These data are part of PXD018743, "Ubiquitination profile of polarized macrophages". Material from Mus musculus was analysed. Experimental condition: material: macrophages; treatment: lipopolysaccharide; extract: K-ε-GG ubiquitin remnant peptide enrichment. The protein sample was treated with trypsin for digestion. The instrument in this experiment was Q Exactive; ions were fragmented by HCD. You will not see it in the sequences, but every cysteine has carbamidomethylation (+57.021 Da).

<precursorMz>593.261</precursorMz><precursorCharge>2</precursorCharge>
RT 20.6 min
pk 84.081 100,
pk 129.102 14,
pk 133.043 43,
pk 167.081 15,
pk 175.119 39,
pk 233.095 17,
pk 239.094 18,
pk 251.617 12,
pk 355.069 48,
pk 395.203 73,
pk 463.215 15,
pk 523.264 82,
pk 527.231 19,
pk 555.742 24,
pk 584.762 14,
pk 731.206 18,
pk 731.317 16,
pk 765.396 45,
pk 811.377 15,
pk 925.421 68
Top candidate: EMCK[+114.0429]QGYR
Chance of being right: 99%
Modified residues: a diglycine remnant of ubiquitin on K4 | Chemical formula: C47H76N16O16S2 | Theoretical neutral mass: 1184.5067 Da | Bond coverage: 5 of 7 | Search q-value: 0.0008 | From protein: Patatin-like phospholipase domain-containing protein 2 (Pnpla2, Q8BJ56) | Protein positions: 236-243 | Taxon: Mus musculus | Precursor neutral mass: 1184.507 Da | Order not fixed by the main ion series: E1-M2, G6-Y7
Peak annotations:
pk 84.081 100 <n/a>,
pk 129.102 14 <n/a>,
pk 133.043 43 <imm. C(cam)>,
pk 167.081 15 <n/a>,
pk 175.119 39 <y1>,
pk 233.095 17 <a2>,
pk 239.094 18 <n/a>,
pk 251.617 12 <n/a>,
pk 355.069 48 <n/a>,
pk 395.203 73 <y3>,
pk 463.215 15 <y6(2+)>,
pk 523.264 82 <y4>,
pk 527.231 19 <n/a>,
pk 555.742 24 <n/a>,
pk 584.762 14 <n/a>,
pk 731.206 18 <n/a>,
pk 731.317 16 <n/a>,
pk 765.396 45 <y5>,
pk 811.377 15 <n/a>,
pk 925.421 68 <y6>